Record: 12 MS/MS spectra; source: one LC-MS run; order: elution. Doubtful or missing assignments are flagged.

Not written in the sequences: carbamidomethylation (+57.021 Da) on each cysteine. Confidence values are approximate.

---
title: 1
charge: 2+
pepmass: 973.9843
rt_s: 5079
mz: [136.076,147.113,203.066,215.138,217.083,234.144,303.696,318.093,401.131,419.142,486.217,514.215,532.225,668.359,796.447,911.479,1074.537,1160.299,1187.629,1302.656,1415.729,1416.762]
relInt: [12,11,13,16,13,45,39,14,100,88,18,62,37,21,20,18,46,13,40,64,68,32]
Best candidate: DSDTIIDLYDK(me)GTYVSK, 30% or DSDTIIDLYD(me)KGTYVSK, 10%
Peak annotations, taking the likeliest candidate: 401.131: b4-18, 419.142: b4, 1415.729: y12, 1302.656: y11, 514.215: b5-18, 1074.537: y9, 234.144: y2, 1187.629: y10, 532.225: b5, 796.447: y7, 911.479: y8, 215.138: internal-TI, 318.093: b3, 203.066: b2, 217.083: internal-DT, 136.076: Y immonium, 147.113: y1

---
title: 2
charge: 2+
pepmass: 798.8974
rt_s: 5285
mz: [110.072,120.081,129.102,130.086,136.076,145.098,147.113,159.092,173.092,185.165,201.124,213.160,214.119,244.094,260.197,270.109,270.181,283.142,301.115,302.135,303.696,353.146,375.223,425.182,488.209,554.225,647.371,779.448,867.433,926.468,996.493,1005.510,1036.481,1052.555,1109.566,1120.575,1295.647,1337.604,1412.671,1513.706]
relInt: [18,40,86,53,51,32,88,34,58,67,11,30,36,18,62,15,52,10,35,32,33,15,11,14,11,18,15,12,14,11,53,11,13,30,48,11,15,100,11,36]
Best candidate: TAEWIEGQITADLK and a sodium ion in place of a proton (+21.982 Da), position not fixed by the fragments, 90%
Source protein: Triosephosphate isomerase (tpiA, P72484); Taxon: Streptococcus mutans
Peak annotations: 1337.604: b12, 147.113: y1, 129.102: y1-18, 260.197: y2, 173.092: b2, 130.086: y1-17, 996.493: y9, 1109.566: y10, 159.092: W immonium, 302.135: b3, 145.098: a2, 1295.647: y11, 488.209: b4, 375.223: y3

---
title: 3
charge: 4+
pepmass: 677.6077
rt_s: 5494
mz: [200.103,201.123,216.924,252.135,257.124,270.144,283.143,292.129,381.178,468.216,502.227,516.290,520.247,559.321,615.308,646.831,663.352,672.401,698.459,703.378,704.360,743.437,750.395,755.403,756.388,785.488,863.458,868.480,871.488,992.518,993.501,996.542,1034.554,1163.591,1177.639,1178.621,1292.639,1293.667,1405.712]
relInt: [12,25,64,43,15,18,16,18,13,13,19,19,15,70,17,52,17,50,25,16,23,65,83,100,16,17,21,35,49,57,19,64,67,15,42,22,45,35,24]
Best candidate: ALPTAYSIASAQQLN(deam)GKELSFNNIR, 40%
Peak annotations: 750.395: y6, 992.518: y8, 646.831: y11^2, 1292.639: y11, 252.135: internal-PTA-18, 1177.639: y10, 704.360: b7, 863.458: y7, 516.290: y4, 270.144: internal-PTA, 663.352: y5, 703.378: y12^2

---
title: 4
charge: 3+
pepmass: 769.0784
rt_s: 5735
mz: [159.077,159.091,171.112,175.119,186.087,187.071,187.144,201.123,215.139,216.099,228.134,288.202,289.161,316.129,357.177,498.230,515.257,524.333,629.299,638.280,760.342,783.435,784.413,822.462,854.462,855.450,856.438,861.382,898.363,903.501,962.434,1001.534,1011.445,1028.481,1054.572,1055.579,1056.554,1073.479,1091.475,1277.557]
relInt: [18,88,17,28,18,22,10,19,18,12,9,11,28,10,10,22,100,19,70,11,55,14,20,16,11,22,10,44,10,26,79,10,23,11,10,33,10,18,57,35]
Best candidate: TGGEFGLPHGLAISIAMQ(deam)HVIR, 85%
Modifications: deamidation on Q18; Formula: C103H165N29O29S; Mass error: +3.7 ppm; Explained intensity: 17%; Source protein: Aldehyde-alcohol dehydrogenase (adhE, A0AAX1K2M4); Taxon: Streptococcus mutans
Peak annotations: 1055.579: y9, 175.119: y1, 855.450: y7, 784.413: y6, 524.333: y4, 159.077: b2, 822.462: y15^2, 216.099: b3, 288.202: y2

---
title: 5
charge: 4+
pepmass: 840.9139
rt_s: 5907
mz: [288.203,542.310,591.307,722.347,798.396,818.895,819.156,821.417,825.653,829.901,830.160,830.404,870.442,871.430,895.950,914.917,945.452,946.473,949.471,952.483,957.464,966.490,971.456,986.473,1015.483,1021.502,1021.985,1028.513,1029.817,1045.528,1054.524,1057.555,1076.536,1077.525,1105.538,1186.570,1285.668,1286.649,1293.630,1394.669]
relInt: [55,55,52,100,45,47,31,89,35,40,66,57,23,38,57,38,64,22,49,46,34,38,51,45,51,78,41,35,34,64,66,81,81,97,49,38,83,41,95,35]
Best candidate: KTPEVDQFYTPLLSSTMVSDELERPNVVK and a calcium ion in place of two protons (+37.947 Da), position not fixed by the fragments, 40%
Peak annotations: 1076.536: y19^2, 1054.524: b19-17^2, 945.452: b8, 895.950: b16-17^2, 542.310: y9^2, 971.456: y17^2, 818.895: y14-18^2, 798.396: b7, 914.917: y16^2, 1394.669: y24-18^2

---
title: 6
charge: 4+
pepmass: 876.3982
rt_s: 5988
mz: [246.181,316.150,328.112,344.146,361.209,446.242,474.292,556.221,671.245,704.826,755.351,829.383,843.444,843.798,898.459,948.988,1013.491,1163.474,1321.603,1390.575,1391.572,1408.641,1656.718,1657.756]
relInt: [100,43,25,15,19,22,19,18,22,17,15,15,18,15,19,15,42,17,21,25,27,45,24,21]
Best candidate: LDSYASSHTTPDDLDDIFTSGNHN(deam)NFYLDVK, 75% or LDSYASSHTTPDDLDDIFTSGNHNN(deam)FYLDVK, 5%
Source protein: TcaA 4th domain-containing protein (IGS65_005415, A0AAX1JZY9); Taxon: Streptococcus mutans
Peak annotations, taking the likeliest candidate: 246.181: y2, 1408.641: y12, 316.150: b3, 1013.491: y8, 1391.572: b13 isotope, 328.112: internal-PDD, 1390.575: b13, 1321.603: y11, 898.459: y7, 361.209: y3, 474.292: y4, 556.221: internal-PDDLD, 704.826: y12^2, 344.146: internal-DDL, 755.351: y13^2

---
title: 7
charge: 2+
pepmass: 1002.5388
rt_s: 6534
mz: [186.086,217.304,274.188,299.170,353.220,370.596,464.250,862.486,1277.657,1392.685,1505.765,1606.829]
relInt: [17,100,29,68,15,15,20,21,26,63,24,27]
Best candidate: QGLVTLN(deam)GQMVTELATTVK, 90%
Modifications: deamidation on N7; Formula: C86H150N22O30S; Mass error: +1.1 ppm; Explained intensity: 58%; Source protein: Pseudouridine synthase (IGS65_000225, A0AAX1K3L8); Taxon: Streptococcus mutans
Peak annotations: 299.170: b3, 1392.685: y13, 1606.829: y15, 1277.657: y12, 1505.765: y14, 862.486: y8, 186.086: b2

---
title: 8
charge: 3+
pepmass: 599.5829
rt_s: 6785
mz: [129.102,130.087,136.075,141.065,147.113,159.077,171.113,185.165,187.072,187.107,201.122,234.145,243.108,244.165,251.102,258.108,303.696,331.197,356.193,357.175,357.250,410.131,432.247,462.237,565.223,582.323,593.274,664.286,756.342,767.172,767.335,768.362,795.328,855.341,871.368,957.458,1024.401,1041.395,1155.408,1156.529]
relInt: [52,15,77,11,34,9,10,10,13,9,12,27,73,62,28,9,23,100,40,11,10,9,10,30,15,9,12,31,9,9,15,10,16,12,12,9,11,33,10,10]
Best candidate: ADLQDVMMDYMMPSK plus a sodium ion in place of a proton (+21.982 Da), site not determined, 90%
Source protein: D-alanine--D-alanyl carrier protein ligase (dltA, Q53526); Taxon: Streptococcus mutans
Peak annotations: 331.197: y3, 136.075: Y immonium, 129.102: y1-18, 147.113: y1, 1041.395: b9, 664.286: b6, 462.237: y4, 234.145: y2, 795.328: b7, 767.335: a7, 565.223: b5, 130.087: y1-17, 187.072: b2, 593.274: y5, 871.368: y7, 357.175: internal-DLQ, 159.077: a2, 756.342: y6

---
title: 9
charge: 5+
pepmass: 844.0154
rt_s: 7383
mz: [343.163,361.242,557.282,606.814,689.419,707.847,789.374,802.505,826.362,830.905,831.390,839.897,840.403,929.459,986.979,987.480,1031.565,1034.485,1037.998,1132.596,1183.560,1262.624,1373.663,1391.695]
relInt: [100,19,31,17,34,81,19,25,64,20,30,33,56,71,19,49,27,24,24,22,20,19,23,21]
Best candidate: SHHVLIHSMAVSDYTPLYMTDLAEIEETNDLSQLLTK with an M+1 precursor, 50% or SHHVLIHSMAVSDYTPLYMTDLAEIEETN(deam)DLSQLLTK, 40%
Source protein: Flavoprotein involved in panthothenate metabolism (SMU_1074, Q8DU74); Taxon: Streptococcus mutans
Peak annotations, taking the likeliest candidate: 707.847: b13^2, 840.403: precursor-17^5, 689.419: y6, 839.897: b15^2, 557.282: b10^2, 1031.565: y9, 1373.663: y12-17, 361.242: y3, 789.374: b14^2, 606.814: b11^2

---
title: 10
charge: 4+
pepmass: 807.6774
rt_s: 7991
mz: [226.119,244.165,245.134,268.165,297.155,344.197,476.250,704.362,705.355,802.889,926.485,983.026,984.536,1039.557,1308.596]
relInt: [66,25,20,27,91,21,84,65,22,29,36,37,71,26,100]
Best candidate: DLKDLSIAQLATLAGIPQAPTQYDPYAQ(deam)PK, 55%
Peak annotations: 1308.596: y11, 297.155: internal-PQA, 984.536: b9, 226.119: internal-PQ, 704.362: y6, 802.889: y14^2, 268.165: internal-GIP, 244.165: y2

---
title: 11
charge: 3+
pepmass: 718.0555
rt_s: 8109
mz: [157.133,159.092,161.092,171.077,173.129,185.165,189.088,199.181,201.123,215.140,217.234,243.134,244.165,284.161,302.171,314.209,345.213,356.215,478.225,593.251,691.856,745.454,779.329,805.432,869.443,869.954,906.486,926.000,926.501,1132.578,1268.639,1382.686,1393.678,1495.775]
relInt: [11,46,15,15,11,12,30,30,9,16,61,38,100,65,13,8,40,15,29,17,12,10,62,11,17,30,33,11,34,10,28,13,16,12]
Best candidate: TSILEIINPEQFSSIITPK with a sodium ion in place of a proton (+21.982 Da); the site is not settled, 90%
Source protein: Trk system potassium uptake protein TrkA (trkA, A0AAX1K2F9); Taxon: Streptococcus mutans
Peak annotations: 244.165: y2, 284.161: b3-18, 345.213: y3, 243.134: internal-LE, 189.088: b2, 1268.639: y11, 869.443: y15^2, 215.140: internal-IT, 171.077: b2-18, 356.215: internal-ILE, 161.092: a2, 1382.686: y12, 302.171: b3, 1495.775: y13, 691.856: y12^2, 173.129: internal-SI-28, 926.000: y16^2, 1132.578: b10, 745.454: y7, 201.123: internal-SI, 314.209: internal-SIL

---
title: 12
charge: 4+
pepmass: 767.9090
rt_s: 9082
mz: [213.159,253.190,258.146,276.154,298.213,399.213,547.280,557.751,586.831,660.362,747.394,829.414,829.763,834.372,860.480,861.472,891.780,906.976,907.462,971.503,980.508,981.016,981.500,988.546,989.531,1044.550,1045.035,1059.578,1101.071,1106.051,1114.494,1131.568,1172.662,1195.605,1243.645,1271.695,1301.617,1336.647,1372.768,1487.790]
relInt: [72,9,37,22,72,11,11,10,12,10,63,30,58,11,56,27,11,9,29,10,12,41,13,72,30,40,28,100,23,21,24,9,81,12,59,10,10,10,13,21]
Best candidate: AIIVADPGMLQFGFVDTVLAQLSLRDEK with a sodium ion in place of a proton (+21.982 Da) (unlocalised), 90%
Source protein: Aldehyde-alcohol dehydrogenase (adhE, A0AAX1K2M4); Taxon: Streptococcus mutans
Peak annotations: 1059.578: y9, 1172.662: y10, 298.213: b3, 213.159: internal-IV, 988.546: y8, 747.394: y6, 1243.645: y22^2, 860.480: y7, 1044.550: y18^2, 258.146: y2-18, 829.414: y22^3, 1101.071: y19^2, 276.154: y2, 1372.768: y12, 586.831: y10^2, 980.508: y17^2, 547.280: y4, 971.503: y8-17, 1336.647: y24^2, 660.362: y5, 906.976: y16^2

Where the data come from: Species of origin: Streptococcus mutans serotype C. Recorded for this sample: material: cytoplasmic membrane; medium: Terleckyj defined medium; genotype: srtA deletion. Enzymatic digestion was performed using trypsin. Which instrument? Q Exactive HF.